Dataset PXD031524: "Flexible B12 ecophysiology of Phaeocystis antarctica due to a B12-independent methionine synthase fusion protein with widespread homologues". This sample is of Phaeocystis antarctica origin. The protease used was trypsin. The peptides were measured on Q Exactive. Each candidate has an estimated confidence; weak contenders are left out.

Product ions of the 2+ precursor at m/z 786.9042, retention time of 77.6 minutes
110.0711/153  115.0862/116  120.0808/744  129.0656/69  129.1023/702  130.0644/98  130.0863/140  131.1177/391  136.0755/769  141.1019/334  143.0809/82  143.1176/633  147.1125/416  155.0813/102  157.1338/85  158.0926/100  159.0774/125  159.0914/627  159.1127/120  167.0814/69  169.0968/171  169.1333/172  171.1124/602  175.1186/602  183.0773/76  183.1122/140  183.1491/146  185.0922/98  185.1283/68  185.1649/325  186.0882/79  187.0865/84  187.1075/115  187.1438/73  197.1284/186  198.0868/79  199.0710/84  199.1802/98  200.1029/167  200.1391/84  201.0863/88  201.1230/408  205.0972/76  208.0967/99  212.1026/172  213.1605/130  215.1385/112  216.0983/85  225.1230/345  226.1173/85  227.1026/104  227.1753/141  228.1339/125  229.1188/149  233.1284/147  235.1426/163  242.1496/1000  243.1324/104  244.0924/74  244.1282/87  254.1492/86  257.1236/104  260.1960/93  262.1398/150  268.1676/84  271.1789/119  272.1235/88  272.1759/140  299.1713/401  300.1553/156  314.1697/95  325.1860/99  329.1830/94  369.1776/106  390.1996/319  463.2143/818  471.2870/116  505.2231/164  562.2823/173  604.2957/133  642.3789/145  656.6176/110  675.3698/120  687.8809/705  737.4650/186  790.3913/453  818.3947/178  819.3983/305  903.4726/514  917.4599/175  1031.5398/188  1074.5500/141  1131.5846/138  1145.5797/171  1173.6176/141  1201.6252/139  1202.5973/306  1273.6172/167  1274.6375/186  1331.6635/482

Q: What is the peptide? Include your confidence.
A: IQWNQLDLVGGSDK
Confidence: 99%

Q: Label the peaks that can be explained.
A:
b2: 242.1496
y5: 463.2143
y1-H2O: 129.1023
Imm-W: 159.0914
y9: 903.4726
y12: 1331.6635
y8: 790.3913
y1: 147.1125
b2-NH3: 225.1230
y10: 1031.5398
y6: 562.2823
y11: 1145.5797
y2: 262.1398
y1-NH3: 130.0863
y7: 675.3698
y7-H2O++: 329.1830
y2-H2O: 244.1282

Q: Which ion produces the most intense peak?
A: The peak at m/z 242.1496 is b2: the first 2 residues (IQ), charge 1+.

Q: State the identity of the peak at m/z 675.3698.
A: The signal at m/z 675.3698 is annotated y7: the last 7 residues (LVGGSDK), charge 1+.

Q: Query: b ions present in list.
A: b2.